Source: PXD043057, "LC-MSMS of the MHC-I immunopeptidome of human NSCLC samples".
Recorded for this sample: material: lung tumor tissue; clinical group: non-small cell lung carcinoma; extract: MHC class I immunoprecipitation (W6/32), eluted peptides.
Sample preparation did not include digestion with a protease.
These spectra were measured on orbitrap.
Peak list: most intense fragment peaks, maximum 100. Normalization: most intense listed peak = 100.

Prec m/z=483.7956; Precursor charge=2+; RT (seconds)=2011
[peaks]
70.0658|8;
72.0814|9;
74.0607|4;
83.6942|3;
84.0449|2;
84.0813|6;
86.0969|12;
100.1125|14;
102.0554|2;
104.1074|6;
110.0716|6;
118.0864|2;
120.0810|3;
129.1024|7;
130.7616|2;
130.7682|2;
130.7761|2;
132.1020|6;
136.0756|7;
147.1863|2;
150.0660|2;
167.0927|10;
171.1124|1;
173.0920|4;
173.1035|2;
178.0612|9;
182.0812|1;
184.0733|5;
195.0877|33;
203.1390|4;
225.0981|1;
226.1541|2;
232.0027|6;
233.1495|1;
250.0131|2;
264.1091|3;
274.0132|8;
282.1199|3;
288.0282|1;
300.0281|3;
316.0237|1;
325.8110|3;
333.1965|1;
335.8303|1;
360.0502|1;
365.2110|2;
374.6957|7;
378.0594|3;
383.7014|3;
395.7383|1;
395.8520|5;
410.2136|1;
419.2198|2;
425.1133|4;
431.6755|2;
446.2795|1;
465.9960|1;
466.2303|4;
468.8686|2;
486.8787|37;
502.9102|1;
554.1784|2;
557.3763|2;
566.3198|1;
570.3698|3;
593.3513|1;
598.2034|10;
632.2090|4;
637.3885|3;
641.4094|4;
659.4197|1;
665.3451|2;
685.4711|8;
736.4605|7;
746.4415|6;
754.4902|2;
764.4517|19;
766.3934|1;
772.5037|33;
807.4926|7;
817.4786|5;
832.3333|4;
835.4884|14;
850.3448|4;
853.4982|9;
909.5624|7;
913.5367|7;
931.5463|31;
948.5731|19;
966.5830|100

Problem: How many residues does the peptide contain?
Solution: 9 residues long.

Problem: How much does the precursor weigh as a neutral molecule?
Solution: Mass (neutral) 965.577 Da, computed as (m/z − 1.00728) × 2.

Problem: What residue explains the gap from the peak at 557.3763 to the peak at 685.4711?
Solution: The peaks are 128.0948 apart, matching lysine (K) with residue mass 128.0950.

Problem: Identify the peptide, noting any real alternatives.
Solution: GHSKRVVAL - 99%

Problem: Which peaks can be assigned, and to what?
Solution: V immonium 72.0814 | K-NH3 immonium 84.0813 | L/I immonium 86.0969 | H immonium 110.0716 | y1 132.1020 | a2 167.0927 | b2 195.0877 | y2 203.1390 | b3-H2O 264.1091 | b3 282.1199 | b6++ 333.1965 | b4 410.2136 | y8-H2O++ 446.2795 | y5 557.3763 | b5 566.3198 | y6 685.4711 | a7 736.4605 | b7-H2O 746.4415 | y7-H2O 754.4902 | b7 764.4517 | y7 772.5037 | a8 807.4926 | b8-H2O 817.4786 | b8 835.4884 | y8 909.5624 | precursor 966.5830

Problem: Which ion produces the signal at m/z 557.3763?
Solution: The annotation at m/z 557.3763 is y5, which stands for the last 5 residues (RVVAL), charge 1+.

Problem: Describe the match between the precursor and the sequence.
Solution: The mass error is -0.4 ppm, as the calculated m/z is 483.7958.

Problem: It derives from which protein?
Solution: WD repeat-containing protein 82 (WDR82, Q6UXN9), residues 105 to 113.

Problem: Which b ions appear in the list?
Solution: b2, b3, b4, b5, b6, b7 and b8.